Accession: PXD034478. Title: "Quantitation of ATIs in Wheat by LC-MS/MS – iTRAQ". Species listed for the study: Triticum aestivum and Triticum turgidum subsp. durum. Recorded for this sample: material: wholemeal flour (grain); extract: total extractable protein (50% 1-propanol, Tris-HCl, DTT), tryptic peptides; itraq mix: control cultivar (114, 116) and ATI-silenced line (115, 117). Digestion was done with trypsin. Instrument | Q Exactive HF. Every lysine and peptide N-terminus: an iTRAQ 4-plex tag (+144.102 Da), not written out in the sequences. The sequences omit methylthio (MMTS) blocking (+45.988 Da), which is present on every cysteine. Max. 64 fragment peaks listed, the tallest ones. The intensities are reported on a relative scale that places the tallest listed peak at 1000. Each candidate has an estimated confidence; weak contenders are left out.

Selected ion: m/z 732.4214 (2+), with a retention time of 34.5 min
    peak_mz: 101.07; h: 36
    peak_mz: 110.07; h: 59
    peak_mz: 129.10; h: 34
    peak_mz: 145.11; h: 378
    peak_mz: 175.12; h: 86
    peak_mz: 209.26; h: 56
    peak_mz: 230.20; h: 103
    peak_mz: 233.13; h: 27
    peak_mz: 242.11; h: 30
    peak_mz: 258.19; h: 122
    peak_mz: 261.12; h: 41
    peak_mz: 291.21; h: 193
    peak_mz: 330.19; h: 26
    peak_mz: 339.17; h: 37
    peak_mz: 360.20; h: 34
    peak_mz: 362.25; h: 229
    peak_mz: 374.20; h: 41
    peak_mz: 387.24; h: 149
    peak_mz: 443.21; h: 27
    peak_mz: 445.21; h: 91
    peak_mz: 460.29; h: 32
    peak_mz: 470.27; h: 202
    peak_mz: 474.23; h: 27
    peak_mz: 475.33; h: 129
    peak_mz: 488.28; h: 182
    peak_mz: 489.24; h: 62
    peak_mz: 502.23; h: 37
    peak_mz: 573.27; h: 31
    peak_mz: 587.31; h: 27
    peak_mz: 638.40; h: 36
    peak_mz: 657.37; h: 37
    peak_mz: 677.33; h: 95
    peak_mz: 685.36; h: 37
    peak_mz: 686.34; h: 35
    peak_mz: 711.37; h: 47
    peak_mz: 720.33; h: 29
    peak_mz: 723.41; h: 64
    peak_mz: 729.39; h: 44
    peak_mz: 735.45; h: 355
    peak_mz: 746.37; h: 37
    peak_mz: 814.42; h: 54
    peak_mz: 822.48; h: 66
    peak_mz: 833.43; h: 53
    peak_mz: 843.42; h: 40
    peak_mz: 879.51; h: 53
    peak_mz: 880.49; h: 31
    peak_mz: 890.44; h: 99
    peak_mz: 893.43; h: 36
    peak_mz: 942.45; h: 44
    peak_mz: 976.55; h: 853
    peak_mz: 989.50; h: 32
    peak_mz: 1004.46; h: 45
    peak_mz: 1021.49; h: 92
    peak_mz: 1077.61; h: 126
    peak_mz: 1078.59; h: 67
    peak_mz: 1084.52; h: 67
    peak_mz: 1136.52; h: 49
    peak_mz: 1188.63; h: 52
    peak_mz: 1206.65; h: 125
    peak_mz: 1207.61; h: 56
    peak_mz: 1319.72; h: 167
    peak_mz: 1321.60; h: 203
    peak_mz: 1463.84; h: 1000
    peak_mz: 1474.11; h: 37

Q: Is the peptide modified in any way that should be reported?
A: Nope.

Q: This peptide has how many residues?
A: Residue count: 11.

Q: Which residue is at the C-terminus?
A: That is lysine (K).

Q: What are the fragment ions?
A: y1 +K = 291.21 | y2 +A = 362.25 | y3 +L = 475.33 | y4 +Y = 638.40 | y5 +P = 735.45 | y6 +S = 822.48 | y7 +G = 879.51 | y8 +P = 976.55 | y9 +T = 1077.61 | y10 +E = 1206.65 | b1 +I = 258.19 | b2 +E = 387.24 | b3 +T = 488.28 | b6 +PGS = 729.39 | b8 +PY = 989.50 | y10-H2O = 1188.63 | b3-H2O = 470.27 | b6-H2O = 711.37 | a1 = 230.20 | a3 = 460.29 | precursor-H2O²⁺ = 723.41 | precursor = 1463.84 | int. PY-CO = 233.13 | int. PGS = 242.11 | int. PY = 261.12 | int. PGSP = 339.17 | int. PYL = 374.20 | int. PGSPY = 502.23 | tag ion = 145.11

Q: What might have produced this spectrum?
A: IETPGSPYLAK
Conf.: 99%
Probable second peptide in the scan: SGAEPVEQAVGHGGVPGFNSR [z=3] - y1 = 175.12 | b3 = 360.20 | b4 = 489.24 | y6 = 677.33 | b6 = 685.36 | y8 = 833.43 | y9 = 890.44 | y11 = 1084.52